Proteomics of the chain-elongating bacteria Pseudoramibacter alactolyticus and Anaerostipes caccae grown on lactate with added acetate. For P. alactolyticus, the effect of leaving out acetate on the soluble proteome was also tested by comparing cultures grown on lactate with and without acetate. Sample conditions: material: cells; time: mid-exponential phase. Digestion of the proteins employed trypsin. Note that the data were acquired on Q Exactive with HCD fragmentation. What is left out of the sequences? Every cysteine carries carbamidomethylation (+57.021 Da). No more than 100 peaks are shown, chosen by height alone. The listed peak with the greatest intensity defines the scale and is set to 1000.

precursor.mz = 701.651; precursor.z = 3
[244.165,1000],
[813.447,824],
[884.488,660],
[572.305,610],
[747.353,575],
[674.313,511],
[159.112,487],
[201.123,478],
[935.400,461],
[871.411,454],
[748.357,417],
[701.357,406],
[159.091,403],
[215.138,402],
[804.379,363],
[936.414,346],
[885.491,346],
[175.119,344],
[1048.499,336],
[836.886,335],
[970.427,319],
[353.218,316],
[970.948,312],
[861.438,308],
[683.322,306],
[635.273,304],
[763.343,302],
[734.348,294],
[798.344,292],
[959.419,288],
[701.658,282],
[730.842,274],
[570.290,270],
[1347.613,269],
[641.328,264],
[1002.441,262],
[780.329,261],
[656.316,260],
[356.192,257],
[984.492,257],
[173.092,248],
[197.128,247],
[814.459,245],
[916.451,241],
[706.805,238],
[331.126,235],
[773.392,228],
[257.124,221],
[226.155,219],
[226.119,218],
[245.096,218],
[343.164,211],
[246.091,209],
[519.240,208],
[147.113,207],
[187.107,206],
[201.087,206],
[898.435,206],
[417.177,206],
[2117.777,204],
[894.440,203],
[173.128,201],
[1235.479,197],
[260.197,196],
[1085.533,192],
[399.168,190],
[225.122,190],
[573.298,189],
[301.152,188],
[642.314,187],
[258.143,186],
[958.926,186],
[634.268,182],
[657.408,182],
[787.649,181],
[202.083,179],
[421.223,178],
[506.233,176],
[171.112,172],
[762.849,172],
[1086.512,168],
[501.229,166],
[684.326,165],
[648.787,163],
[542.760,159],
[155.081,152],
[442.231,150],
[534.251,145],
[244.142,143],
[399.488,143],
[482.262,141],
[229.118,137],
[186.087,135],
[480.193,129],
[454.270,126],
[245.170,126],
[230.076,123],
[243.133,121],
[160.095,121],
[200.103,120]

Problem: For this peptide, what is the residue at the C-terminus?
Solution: Arginine, R.

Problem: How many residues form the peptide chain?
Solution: 18 amino acid residues.

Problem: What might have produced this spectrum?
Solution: VSGGMFLDM[Oxidation]TIHDFDM[Oxidation]VR - 99%

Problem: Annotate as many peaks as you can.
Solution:
  159.112 a2
  175.119 y1
  187.107 b2
  226.119 b3-H2O
  301.152 b4
  421.223 y3
  648.787 y10++
  683.322 y5
  684.326 y5 iso1
  734.348 y6-CH4SO
  762.849 y12++
  780.329 y6-H2O
  798.344 y6
  871.411 y7-CH4SO
  935.400 y7
  958.926 y16++
  959.419 y16++ iso1
  984.492 y8-CH4SO
  1002.441 y17++
  1048.499 y8
  1085.533 y9-CH4SO

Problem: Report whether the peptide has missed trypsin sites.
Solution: No, none.

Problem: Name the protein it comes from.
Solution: Oxidoreductase, NAD-binding domain protein (ANACAC_02141, B0MFP2, Anaerostipes caccae), residues 166 to 183.

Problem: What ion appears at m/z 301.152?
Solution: m/z 301.152 corresponds to b4, i.e. the first 4 residues (VSGG), charge 1+.

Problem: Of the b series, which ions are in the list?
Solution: b2 and b4.